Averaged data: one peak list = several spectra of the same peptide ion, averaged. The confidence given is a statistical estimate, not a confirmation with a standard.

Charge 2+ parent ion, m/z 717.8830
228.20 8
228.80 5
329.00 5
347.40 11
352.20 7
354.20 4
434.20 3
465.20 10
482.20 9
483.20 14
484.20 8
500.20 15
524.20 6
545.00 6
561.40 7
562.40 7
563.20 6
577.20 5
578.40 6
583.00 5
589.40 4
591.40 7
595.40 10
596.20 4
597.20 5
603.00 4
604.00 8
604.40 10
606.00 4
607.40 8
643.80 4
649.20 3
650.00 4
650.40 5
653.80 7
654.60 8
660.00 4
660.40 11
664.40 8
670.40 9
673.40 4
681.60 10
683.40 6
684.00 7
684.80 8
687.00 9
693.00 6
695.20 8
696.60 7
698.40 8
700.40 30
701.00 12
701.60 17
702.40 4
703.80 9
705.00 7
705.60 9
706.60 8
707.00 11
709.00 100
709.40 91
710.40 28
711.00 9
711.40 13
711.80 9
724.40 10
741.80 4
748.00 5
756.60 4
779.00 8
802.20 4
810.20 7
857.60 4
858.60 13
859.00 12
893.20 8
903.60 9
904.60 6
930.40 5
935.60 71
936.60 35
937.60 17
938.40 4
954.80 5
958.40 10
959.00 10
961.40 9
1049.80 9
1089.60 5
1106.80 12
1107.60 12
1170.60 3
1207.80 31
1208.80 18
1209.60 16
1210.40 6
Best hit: VQTGNPNYTLSIK, 99%
Elemental formula: C63H103N17O21
Calculated monoisotopic mass: 1433.7514 Da
Cleavages seen: 7 of 12
Fragment matches: 228.20 is b(2)+, 347.40 is y(3)+, 482.20 is b(5)-H2O+, 483.20 is b(5)-NH3+, 500.20 is b(5)+, 561.40 is y(5)+, 604.40 is y(11)++, 709.00 is prec-H2O++, 724.40 is y(6)+, 857.60 is b(8)-NH3+, 935.60 is y(8)+, 936.60 is y(8)+ isotope, 958.40 is b(9)-NH3+, 1049.80 is y(9)+, 1089.60 is y(10)-NH3+, 1106.80 is y(10)+, 1207.80 is y(11)+, 1208.80 is y(11)+ isotope

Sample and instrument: The origin of the sample is Danio rerio. Peptides were fragmented with CID. Expect fragment mass errors of up to 0.5 m/z.